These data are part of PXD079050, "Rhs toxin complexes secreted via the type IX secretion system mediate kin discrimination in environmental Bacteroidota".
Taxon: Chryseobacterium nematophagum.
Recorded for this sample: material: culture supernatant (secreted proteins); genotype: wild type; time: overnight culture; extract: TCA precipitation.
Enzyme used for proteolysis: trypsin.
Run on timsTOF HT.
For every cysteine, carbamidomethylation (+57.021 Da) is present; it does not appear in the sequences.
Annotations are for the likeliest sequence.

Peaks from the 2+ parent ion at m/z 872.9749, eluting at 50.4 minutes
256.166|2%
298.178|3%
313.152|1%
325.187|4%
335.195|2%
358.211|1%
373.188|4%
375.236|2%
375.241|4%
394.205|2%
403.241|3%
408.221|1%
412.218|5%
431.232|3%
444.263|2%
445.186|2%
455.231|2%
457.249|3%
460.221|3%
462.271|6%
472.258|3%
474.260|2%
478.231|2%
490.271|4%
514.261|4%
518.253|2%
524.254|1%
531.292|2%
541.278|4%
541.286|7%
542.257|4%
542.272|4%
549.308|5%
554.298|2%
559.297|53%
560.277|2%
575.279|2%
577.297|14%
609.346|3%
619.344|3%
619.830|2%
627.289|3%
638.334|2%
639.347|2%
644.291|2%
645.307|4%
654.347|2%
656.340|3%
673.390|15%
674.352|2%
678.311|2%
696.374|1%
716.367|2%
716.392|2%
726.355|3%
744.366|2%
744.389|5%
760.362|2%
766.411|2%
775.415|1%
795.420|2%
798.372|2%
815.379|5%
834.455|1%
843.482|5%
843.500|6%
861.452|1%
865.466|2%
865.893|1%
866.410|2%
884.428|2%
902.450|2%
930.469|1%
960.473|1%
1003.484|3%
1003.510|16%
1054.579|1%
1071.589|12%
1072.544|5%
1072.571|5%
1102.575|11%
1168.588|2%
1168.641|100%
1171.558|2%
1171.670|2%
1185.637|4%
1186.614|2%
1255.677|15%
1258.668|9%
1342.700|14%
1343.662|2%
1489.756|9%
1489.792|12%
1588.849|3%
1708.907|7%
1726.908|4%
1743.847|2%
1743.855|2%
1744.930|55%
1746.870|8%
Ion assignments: 335.195: y_3, 673.390: y_6, 843.500: y_8, 1071.589: y_10, 1168.641: y_11, 1255.677: y_12, 1342.700: y_13, 1489.756: y_14, 1588.849: y_15, 256.166: b_3, 403.241: b_4, 490.271: b_5, 577.297: b_6, 674.352: b_7, 902.450: b_9, 1072.544: b_11, 1185.637: b_12, 1054.579: y_10-NH3, 619.344: y_12-H2O^2+, 619.830: y_12-NH3^2+, 472.258: b_5-H2O, 559.297: b_6-H2O, 656.340: b_7-H2O, 884.428: b_9-H2O, 375.241: a_4, 462.271: a_5, 549.308: a_6, 1744.930: p, 609.346: internal PPMGLL
Putative peptide: VGVFSSPPMGLLPQTSK
Certainty: 0.99
Chemical formula: C79H129N19O23S; Calculated mass: 1743.9229 Da; Precursor error: +7.0 ppm; Backbone bonds with an ion: 10 of 16; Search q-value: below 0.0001; Residues whose order the peaks leave open: V1-G2, P8-M9, G10-L11, P13-Q14, T15-K17